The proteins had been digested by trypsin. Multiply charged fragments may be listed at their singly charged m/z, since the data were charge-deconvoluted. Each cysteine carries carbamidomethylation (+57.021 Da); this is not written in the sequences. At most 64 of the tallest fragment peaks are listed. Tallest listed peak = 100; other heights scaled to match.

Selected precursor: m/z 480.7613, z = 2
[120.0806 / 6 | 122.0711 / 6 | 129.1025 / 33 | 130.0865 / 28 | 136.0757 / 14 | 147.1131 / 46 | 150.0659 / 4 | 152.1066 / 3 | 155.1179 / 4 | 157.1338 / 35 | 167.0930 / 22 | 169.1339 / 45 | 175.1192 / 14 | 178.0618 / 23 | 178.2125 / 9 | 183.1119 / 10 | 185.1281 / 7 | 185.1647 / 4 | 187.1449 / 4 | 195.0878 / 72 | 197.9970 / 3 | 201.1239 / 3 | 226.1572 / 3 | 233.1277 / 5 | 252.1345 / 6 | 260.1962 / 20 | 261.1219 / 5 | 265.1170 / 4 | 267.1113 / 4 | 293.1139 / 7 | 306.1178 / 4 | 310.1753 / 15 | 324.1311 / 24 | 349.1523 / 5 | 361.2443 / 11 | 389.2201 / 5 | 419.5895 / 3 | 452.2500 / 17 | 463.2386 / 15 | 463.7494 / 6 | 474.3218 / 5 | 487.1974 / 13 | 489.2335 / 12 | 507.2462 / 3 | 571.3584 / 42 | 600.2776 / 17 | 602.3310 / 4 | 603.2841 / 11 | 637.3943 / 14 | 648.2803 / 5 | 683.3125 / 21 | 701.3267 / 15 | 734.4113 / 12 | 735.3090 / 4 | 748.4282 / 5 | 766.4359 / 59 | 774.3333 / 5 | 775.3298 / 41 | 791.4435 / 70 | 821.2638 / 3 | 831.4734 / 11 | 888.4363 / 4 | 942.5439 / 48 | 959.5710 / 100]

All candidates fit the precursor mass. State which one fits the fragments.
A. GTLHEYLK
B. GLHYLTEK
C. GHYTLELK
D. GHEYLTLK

GHEYLTLK, labeled D. Matches (b and y ions) = 4 for A, 2 for B, 6 for C and 11 for D.

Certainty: 99%
Marked peaks: y1 +K (147.1131) | y2 +L (260.1962) | y3 +T (361.2443) | y5 +YL (637.3943) | y6 +E (766.4359) | y7++ +H (452.2500) | b2 +GH (195.0878) | b3 +E (324.1311) | b4 +Y (487.1974) | b5 +L (600.2776) | b6 +T (701.3267) | y1-H2O (129.1025) | y1-NH3 (130.0865) | y6-H2O (748.4282) | b3-H2O (306.1178) | b6-H2O (683.3125) | a2 (167.0930) | int(EYLT) (507.2462) | imm Y (136.0757)